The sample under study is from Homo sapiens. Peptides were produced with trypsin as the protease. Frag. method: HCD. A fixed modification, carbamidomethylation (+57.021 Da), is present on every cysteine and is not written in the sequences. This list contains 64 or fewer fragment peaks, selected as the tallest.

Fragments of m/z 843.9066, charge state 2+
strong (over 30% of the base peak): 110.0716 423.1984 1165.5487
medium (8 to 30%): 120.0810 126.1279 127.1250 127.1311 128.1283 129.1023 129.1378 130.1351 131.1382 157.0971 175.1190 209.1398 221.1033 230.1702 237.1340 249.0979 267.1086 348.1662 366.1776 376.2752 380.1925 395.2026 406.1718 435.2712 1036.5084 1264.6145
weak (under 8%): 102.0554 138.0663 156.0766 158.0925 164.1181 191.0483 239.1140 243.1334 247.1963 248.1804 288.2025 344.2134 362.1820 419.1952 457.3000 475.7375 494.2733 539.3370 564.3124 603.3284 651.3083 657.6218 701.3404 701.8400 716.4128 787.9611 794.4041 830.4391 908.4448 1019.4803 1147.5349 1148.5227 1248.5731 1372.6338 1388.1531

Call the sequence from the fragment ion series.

With a charge of 2+, the precursor at m/z 843.9066 amounts to 1685.799 Da as a neutral molecule.

y ions in order from the C-terminus, measured from water plus a proton (19.018):
y1 175.1190: +156.1012 = R
y2 288.2025: +113.0835 = L/I
y3 435.2712: +147.0687 = F
y4 564.3124: +129.0412 = E
y6 794.4041: +230.0917 = a gap consistent with E + T, or M + V
y7 908.4448: +114.0407 = N
y8 1036.5084: +128.0636 = Q
y9 1165.5487: +129.0403 = E
y10 1264.6145: +99.0658 = V
Delta mass, final y ion to intact peptide (MH+): 422.19 = an unresolved gap

b ions in order from the N-terminus, measured from a proton (1.007):
b? 157.0971: +156.0898 = a gap consistent with R, or G + V
b? 423.1984: +266.1013 = a gap consistent with E + H
b? 651.3083: +228.1099 = a gap consistent with D + L/I, or E + V, or M + P

What the steps support is [gap 156.0898][gap 266.1013]VEQN[gap 230.0917]EFLR; they leave the rest open. L = Leu or Ile.

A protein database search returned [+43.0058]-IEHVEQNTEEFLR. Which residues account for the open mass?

156.0898 Da is [+43.0058]-I, whose residues add up to 156.090.
266.1013 Da is EH, whose residues add up to 266.102.
230.0917 Da is TE, whose residues add up to 230.090.
Calculated mass 1685.801 Da; observed 1685.799 Da.

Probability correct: 0.99
Assigned peaks: E immonium (102.0554) | H immonium (110.0716) | F immonium (120.0810) | a1 (129.1023) | b1 (157.0971) | y1-NH3 (158.0925) | y1 (175.1190) | internal HV-CO (209.1398) | internal HV (237.1340) | internal EH-CO (239.1140) | internal EH-H2O (249.0979) | internal EH (267.1086) | y2 (288.2025) | internal EHV-H2O (348.1662) | internal EHV (366.1776) | a3 (395.2026) | b3 (423.1984) | y3 (435.2712) | y4 (564.3124) | b5 (651.3083) | y11++ (701.3404) | y6 (794.4041) | y7 (908.4448) | y8-NH3 (1019.4803) | y8 (1036.5084) | y9-H2O (1147.5349) | y9-NH3 (1148.5227) | y9 (1165.5487) | y10 (1264.6145)